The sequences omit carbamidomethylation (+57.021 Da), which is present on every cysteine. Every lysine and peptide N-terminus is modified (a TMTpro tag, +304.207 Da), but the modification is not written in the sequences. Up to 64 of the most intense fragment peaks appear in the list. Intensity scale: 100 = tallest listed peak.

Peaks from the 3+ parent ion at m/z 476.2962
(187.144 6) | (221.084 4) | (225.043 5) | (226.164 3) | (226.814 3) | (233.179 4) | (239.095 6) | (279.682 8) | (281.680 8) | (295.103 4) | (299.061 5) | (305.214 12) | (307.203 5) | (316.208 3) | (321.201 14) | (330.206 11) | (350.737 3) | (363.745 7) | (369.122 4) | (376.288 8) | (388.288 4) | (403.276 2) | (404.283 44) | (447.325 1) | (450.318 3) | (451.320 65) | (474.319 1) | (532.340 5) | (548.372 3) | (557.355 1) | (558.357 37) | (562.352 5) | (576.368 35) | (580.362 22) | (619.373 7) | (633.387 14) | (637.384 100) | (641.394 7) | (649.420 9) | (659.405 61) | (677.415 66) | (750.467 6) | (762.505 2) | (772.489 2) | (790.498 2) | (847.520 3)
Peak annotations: 226.164 [y_1++], 281.680 [y_2-H2O++], 305.214 [whole tag], 376.288 [a_1], 404.283 [b_1], 447.325 [a_2], 451.320 [y_1], 548.372 [a_3], 558.357 [b_3-H2O], 562.352 [y_2-H2O], 576.368 [b_3], 580.362 [y_2], 619.373 [y_3-H2O], 637.384 [y_3], 649.420 [a_4], 659.405 [b_4-H2O], 677.415 [b_4], 750.467 [y_4], 762.505 [a_5], 772.489 [b_5-H2O], 790.498 [b_5], 847.520 [b_6]
Sequences that fit:
#1 VATTIGEK - firm
Elemental formula: C51[13C]14H113N11[15N]4O19 | Calculated monoisotopic mass: 1425.8688 Da | Bond coverage: 6 of 7 | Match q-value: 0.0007 | Residues whose order the peaks leave open: A2-T3

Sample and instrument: The protease used was trypsin. Analysis was carried out on Orbitrap Fusion Lumos.